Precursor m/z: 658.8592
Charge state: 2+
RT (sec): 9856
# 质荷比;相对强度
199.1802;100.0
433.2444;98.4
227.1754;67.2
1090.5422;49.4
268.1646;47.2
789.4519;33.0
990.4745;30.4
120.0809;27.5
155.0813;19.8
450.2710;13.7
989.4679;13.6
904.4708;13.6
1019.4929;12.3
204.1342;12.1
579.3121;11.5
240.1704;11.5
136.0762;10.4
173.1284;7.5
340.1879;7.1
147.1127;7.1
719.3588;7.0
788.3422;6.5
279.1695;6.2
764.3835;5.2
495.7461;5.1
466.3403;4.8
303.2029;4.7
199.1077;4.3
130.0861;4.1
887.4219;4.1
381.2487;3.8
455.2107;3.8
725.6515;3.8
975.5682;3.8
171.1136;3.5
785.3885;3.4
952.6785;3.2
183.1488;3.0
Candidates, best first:
1. LLADDPLEFVGK | 99%
Modifications: none | Molecular formula: C61H97N13O19 | Calculated monoisotopic mass: 1315.7024 Da | Precursor error: +1.1 ppm | Protein's organism: Homo sapiens | Observed mass: 1315.704 Da | Order not fixed by the main ion series: A3-D4, P6-L7
Annotated peaks: 199.1802: a2; 433.2444: y4-NH3; 227.1754: b2; 1090.5422: y10; 789.4519: y7; 120.0809: F immonium; 450.2710: y4; 904.4708: y8; 204.1342: y2; 579.3121: y5; 340.1879: internal PLE; 147.1127: y1; 303.2029: y3; 130.0861: y1-NH3; 455.2107: internal DPLE

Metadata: This sample is of Homo sapiens origin. The sample: method: Q Exactive, LC-MS/MS. Fragmentation by HCD.